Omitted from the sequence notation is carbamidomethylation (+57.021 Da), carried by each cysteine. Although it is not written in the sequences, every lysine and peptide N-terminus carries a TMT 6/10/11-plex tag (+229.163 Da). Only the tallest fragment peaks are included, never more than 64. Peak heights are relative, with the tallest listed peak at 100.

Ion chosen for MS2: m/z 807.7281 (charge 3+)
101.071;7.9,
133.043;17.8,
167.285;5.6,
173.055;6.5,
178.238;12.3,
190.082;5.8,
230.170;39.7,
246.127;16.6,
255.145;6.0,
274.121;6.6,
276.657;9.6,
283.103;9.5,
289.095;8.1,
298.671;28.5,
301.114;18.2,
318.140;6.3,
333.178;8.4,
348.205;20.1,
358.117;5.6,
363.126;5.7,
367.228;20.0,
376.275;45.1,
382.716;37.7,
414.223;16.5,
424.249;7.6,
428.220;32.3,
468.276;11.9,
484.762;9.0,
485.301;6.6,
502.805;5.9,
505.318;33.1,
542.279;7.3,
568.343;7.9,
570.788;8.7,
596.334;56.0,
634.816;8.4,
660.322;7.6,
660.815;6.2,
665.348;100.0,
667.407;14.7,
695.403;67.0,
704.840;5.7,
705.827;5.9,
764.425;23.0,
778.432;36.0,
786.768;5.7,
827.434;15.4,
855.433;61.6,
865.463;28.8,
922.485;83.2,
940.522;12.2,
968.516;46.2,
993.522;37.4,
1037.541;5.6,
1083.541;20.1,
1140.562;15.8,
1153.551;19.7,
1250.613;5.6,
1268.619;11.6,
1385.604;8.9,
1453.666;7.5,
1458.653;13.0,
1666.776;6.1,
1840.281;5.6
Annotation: 665.348 (y(3)), 922.485 (y(6)), 695.403 (b(4)), 855.433 (b(5)), 596.334 (b(3)), 968.516 (b(6)), 376.275 (y(1)), 230.170 (cleaved tag), 993.522 (y(7)), 778.432 (y(4)), 505.318 (y(2)), 428.220 (b(5)^2+), 865.463 (y(5)), 298.671 (b(3)^2+), 1083.541 (b(7)), 348.205 (b(4)^2+), 367.228 (b(1)), 1153.551 (y(8)), 301.114 (N[Deamidated]GQ internal), 133.043 (imm C(cam)), 246.127 (CI-CO internal), 1140.562 (b(8)), 827.434 (a(5)), 667.407 (a(4)), 940.522 (a(6)), 468.276 (b(2)), 1268.619 (b(9)), 484.762 (b(6)^2+), 570.788 (b(8)^2+), 333.178 (y(3)^2+), 634.816 (b(9)^2+), 289.095 (QC internal), 568.343 (a(3)), 101.071 (imm Q), 1453.666 (y(11)), 542.279 (b(7)^2+), 274.121 (CI internal), 173.055 (N[Deamidated]G internal), 660.815 (y(10)-H2O^2+), 705.827 (b(10)-H2O^2+), 1250.613 (b(9)-H2O)
Best candidate: HTQVCIN[Deamidated]GQCAGSICEK
Confidence: firm
Next best: none close
Modified residues: deamidation on N7
Elemental formula: C93[13C]8H167N27[15N]2O33S3
Share of listed intensity explained: 82%
Bond coverage: 16 of 16
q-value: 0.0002
From protein: Disintegrin and metalloproteinase domain-containing protein 10 (ADAM10, A0ABI7YMQ8)
Protein positions: 558-574
Protein's organism: Felis catus
Order taken from the database: none

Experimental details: Source organism: Felis catus. Sample conditions: material: kidney cortex. The proteins had been digested by trypsin. These spectra were measured on Orbitrap Fusion Lumos.